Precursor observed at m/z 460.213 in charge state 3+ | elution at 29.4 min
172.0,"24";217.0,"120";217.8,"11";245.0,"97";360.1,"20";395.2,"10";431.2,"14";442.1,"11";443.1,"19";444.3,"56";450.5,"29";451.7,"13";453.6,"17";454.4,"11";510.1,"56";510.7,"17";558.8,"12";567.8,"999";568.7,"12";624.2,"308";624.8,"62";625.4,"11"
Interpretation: DECLISQETANR
Probability: 0.60
Ion assignments:
172.0,"24" <unassigned>;217.0,"120" <a2>;217.8,"11" <unassigned>;245.0,"97" <b2>;360.1,"20" <y3>;395.2,"10" <unassigned>;431.2,"14" <unassigned>;442.1,"11" <unassigned>;443.1,"19" <unassigned>;444.3,"56" <y4-NH3>;450.5,"29" <unassigned>;451.7,"13" <unassigned>;453.6,"17" <unassigned>;454.4,"11" <unassigned>;510.1,"56" <b9^2>;510.7,"17" <unassigned>;558.8,"12" <unassigned>;567.8,"999" <y10^2>;568.7,"12" <unassigned>;624.2,"308" <unassigned>;624.8,"62" <unassigned>;625.4,"11" <unassigned>

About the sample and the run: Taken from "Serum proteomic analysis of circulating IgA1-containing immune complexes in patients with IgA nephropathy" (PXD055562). The biological source of the sample is Homo sapiens. The sample: material: blood serum; extract: polymeric IgA1 fraction. Enzyme used for proteolysis: trypsin. Spectra were acquired on LTQ Orbitrap Velos. Expect fragment mass errors of up to 0.5 m/z.